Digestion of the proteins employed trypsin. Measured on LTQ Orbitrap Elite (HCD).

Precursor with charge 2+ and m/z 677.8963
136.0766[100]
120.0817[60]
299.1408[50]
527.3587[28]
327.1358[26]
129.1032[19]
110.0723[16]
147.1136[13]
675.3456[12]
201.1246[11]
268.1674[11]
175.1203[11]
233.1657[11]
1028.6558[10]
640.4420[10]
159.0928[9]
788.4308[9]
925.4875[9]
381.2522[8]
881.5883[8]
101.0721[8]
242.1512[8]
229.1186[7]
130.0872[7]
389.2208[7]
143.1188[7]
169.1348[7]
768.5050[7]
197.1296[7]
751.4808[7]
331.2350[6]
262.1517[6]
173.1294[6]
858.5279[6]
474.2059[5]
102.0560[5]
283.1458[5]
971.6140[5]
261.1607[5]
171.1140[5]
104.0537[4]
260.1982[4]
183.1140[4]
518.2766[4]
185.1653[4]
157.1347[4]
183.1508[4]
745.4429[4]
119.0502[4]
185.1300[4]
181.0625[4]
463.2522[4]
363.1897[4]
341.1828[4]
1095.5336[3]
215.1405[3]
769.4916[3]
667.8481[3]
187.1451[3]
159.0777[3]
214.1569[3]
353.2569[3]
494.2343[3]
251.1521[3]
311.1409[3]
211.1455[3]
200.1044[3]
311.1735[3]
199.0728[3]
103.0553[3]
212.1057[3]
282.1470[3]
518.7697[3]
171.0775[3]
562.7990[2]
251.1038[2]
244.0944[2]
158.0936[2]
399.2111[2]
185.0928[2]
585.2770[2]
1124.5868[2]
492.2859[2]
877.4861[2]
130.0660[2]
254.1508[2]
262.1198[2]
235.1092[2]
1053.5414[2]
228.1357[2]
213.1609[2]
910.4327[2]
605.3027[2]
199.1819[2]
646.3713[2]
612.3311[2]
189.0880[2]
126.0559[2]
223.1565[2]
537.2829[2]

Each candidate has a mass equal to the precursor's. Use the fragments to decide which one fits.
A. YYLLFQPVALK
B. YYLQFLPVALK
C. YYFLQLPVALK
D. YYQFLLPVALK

C, peptide YYFLQLPVALK.

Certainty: near certain, 99%
Identified fragments:
147.1136	y1
260.1982	y2
331.2350	y3
527.3587	y5
640.4420	y6
768.5050	y7
881.5883	y8
1028.6558	y9
327.1358	b2
474.2059	b3
925.4875	b7
129.1032	y1-18
130.0872	y1-17
751.4808	y7-17
299.1408	a2
143.1188	internal-VA-28
157.1347	internal-AL-28
169.1348	internal-PV-28
171.1140	internal-VA
183.1508	internal-LP-28
185.1300	internal-AL
197.1296	internal-PV
211.1455	internal-LP
214.1569	internal-LQ-28
233.1657	internal-FL-28
242.1512	internal-LQ
261.1607	internal-FL
268.1674	internal-PVA
283.1458	internal-YF-28
311.1409	internal-YF
381.2522	internal-LPVA
389.2208	internal-FLQ
101.0721	Q immonium
120.0817	F immonium
136.0766	Y immonium